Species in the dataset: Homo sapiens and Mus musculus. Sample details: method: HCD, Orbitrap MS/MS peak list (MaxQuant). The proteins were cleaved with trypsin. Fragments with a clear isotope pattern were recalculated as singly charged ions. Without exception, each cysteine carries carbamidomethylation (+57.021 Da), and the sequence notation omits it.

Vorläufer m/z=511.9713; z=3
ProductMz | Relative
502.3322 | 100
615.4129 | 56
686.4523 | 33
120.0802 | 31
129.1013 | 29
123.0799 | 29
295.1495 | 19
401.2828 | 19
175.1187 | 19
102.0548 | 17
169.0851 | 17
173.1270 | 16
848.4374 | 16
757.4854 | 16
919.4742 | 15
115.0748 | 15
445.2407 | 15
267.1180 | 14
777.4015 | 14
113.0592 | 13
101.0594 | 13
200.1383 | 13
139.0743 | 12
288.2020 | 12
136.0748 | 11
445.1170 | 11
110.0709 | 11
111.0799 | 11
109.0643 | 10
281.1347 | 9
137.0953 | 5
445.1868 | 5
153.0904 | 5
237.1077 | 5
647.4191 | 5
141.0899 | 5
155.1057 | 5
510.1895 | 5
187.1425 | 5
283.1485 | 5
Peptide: SLKFATEAAITILR [firm]
Formula: C70H120N18O20; Backbone bonds with an ion: 7 of 13; Neutral mass: 1532.892 Da; Order not shown by the fragments: S1-E7
Fragment ions: Imm-E at 102.0548; Imm-F at 120.0802; a2 at 173.1270; y1 at 175.1187; y2 at 288.2020; y3 at 401.2828; y4 at 502.3322; y5 at 615.4129; y6 at 686.4523; y7 at 757.4854; b7 at 777.4015; b8 at 848.4374; b9 at 919.4742